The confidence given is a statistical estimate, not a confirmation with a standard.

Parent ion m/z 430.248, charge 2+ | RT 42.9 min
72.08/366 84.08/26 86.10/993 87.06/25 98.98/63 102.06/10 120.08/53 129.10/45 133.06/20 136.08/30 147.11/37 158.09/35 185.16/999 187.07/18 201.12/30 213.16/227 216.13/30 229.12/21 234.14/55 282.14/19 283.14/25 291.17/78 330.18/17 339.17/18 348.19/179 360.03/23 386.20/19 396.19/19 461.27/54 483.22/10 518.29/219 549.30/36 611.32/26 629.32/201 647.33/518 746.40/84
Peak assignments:
147.11 y1 +K
234.14 y2 +S
291.17 y3 +G
348.19 y4 +G
461.27 y5 +L
518.29 y6 +G
647.33 y7 +E
746.40 y8 +V
213.16 b2 +LV
129.10 y1-H2O
216.13 y2-H2O
330.18 y4-H2O
629.32 y7-H2O
185.16 a2
187.07 int EG
201.12 int VE-CO
229.12 int VE
72.08 imm(V)
84.08 imm(K-NH3)
86.10 imm(L/I)
102.06 imm(E)
Proposed peptide: LVEGLGGSK
Conf.: confident, 99%
Competing matches: none in contention
Calculated mass: 858.4811 Da
Matched intensity: 91%
Cleavages seen: 8 of 8
Source protein: ribose-5-phosphate isomerase (CHLRE_03g187450v5, A8IRQ1)
Residues: 156-164
Species: Chlamydomonas reinhardtii
Precursor neutral mass: 858.481 Da
Order not shown by the fragments: none

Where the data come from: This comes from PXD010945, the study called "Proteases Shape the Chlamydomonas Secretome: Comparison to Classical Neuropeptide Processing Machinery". Organism: Chlamydomonas reinhardtii. Experimental condition: material: soluble secretome of mating gametes; extract: SDS-PAGE gel slice, tryptic digest. Peptides were generated by digestion with trypsin. Data acquired on Orbitrap Fusion.